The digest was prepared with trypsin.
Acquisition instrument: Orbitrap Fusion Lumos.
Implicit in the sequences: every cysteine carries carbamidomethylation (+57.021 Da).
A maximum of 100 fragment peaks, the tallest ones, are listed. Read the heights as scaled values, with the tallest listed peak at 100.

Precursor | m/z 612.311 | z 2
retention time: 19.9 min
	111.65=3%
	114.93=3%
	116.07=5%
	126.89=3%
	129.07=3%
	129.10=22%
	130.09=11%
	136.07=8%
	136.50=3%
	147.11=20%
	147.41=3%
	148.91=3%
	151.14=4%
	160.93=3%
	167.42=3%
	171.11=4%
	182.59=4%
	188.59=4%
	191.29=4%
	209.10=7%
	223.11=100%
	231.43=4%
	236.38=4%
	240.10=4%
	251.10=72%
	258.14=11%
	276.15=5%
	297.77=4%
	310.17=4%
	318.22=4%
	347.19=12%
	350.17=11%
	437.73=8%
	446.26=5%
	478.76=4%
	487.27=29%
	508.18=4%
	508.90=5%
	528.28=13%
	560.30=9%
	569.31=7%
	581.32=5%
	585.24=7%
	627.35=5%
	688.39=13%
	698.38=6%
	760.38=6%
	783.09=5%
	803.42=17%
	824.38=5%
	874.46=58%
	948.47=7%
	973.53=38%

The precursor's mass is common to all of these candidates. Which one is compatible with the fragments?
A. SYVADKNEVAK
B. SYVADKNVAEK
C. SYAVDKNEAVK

B
Match counts for b and y ions: 11 for A, 14 for B and 8 for C.

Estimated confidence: 99%
Marked peaks: 223.11 [a2] | 251.10 [b2] | 874.46 [y8] | 973.53 [y9] | 487.27 [y9 2+] | 129.10 [y1-H2O] | 147.11 [y1] | 803.42 [y7] | 688.39 [y6] | 347.19 [y3] | 350.17 [b3] | 258.14 [y2-H2O] | 130.09 [y1-NH3] | 560.30 [y5] | 437.73 [y8 2+] | 136.07 [immonium Y] | 948.47 [b9] | 446.26 [y4] | 276.15 [y2] | 171.11 [int. VA]